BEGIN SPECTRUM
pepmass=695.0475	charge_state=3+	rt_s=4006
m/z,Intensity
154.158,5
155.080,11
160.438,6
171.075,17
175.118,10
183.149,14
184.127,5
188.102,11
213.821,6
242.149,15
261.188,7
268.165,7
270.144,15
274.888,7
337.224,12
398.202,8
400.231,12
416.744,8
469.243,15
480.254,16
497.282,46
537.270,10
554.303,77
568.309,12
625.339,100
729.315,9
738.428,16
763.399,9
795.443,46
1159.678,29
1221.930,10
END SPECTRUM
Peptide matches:
1. GLP[+15.9949]GVAGAVGEPGPLGIAGPPGAR, less likely
2. GLPGVAGAVGEP[+15.9949]GPLGIAGPPGAR, less likely
Same sequence; the site is what is uncertain.
Neutral mass: 2082.121 Da
Identified fragments, taking the likeliest candidate: {"int PG": 155.080, "int P[+15.9949]G": 171.075, "y1": 175.118, "int GIA": 242.149, "int GPL": 268.165, "int P[+15.9949]GV": 270.144, "int P[+15.9949]GVAG": 398.202, "y4": 400.231, "int P[+15.9949]GVAGA": 469.243, "y5-NH3": 480.254, "y5": 497.282, "y6-NH3": 537.270, "y6": 554.303, "b7": 568.309, "y7": 625.339, "b9": 738.428, "b10": 795.443, "y13": 1159.678}

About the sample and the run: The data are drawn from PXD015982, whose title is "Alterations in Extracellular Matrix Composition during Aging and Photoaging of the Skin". Sample: Homo sapiens. Digested with trypsin. Recorded with HCD fragmentation (instrument: LTQ Orbitrap Velos).